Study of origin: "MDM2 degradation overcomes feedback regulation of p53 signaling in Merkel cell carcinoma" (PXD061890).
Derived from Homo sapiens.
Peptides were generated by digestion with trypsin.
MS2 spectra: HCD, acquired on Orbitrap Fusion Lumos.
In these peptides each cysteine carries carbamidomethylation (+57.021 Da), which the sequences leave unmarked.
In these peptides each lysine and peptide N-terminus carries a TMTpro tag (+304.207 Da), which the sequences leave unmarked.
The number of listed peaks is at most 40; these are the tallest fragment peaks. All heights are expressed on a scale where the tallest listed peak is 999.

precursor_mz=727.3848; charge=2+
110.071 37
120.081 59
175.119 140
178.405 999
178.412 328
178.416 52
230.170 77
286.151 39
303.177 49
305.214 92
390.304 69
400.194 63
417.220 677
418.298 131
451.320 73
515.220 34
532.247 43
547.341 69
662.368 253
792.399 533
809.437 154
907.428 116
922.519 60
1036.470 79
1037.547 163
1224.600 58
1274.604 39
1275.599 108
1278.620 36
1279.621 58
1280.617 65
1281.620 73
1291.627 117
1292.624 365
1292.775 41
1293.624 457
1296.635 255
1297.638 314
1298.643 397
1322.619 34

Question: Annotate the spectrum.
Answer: immonium F (120.081), y1 (175.119), y2-17 (286.151), y2 (303.177), intact tag (305.214), a1 (390.304), y3-17 (400.194), y3 (417.220), b1 (418.298), y4-17 (515.220), y4 (532.247), b2 (547.341), b3 (662.368), y6 (792.399), b4 (809.437), y7 (907.428), b5 (922.519), y8 (1036.470), b6 (1037.547)

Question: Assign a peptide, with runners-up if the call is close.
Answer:
1) LEDFLDNQR (secure, 99%)

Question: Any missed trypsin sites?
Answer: None present.

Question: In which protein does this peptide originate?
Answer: Serine/threonine-protein kinase N2 (PKN2, Q16513), residues 451 to 459.